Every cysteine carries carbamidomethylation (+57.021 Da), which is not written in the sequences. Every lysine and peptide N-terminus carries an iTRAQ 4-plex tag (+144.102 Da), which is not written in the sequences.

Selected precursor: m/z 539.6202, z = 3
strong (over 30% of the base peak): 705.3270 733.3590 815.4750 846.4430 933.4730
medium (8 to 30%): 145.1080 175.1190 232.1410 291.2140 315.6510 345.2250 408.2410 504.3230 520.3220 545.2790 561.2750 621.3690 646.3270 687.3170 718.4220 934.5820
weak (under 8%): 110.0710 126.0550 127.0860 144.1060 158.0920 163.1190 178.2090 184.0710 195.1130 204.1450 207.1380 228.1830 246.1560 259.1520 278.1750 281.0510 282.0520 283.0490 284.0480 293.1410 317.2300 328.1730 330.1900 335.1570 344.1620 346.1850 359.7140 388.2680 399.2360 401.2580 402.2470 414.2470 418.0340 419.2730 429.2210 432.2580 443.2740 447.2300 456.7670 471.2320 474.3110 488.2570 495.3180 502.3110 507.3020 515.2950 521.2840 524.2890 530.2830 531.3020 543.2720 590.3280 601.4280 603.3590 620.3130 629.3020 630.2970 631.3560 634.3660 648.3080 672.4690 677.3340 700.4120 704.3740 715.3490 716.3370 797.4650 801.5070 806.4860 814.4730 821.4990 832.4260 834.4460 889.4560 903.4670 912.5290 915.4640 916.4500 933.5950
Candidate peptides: {"GGSTNSGPPPTTQK": "99%"}
Modifications: only the fixed ones
Theoretical neutral mass: 1615.8409 Da
Mass error: -1.3 ppm
Matched intensity: 35%
Bond coverage: 12 of 13
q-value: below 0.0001
Source protein: A disintegrin and metallopeptidase domain 4 (Adam4, Q8CGQ2)
Species: Mus musculus
Explained peaks: 145.1080 [tag ion] | 259.1520 [b2] | 291.2140 [y1] | 328.1730 [b3-H2O] | 346.1850 [b3] | 359.7140 [y5^2] | 399.2360 [y6-H2O^2] | 402.2470 [y2-NH3] | 408.2410 [y6^2] | 419.2730 [y2] | 429.2210 [b4-H2O] | 447.2300 [b4] | 456.7670 [y7^2] | 502.3110 [y3-H2O] | 520.3220 [y3] | 561.2750 [b5] | 603.3590 [y4-H2O] | 620.3130 [a6] | 621.3690 [y4] | 630.2970 [b6-H2O] | 648.3080 [b6] | 677.3340 [a7] | 687.3170 [b7-H2O] | 700.4120 [y5-H2O] | 705.3270 [b7] | 718.4220 [y5] | 797.4650 [y6-H2O] | 815.4750 [y6] | 912.5290 [y7]

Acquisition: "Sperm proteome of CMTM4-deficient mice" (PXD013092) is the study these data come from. Origin (species): Mus musculus. Proteolysis: trypsin. The instrument in this experiment was Q Exactive.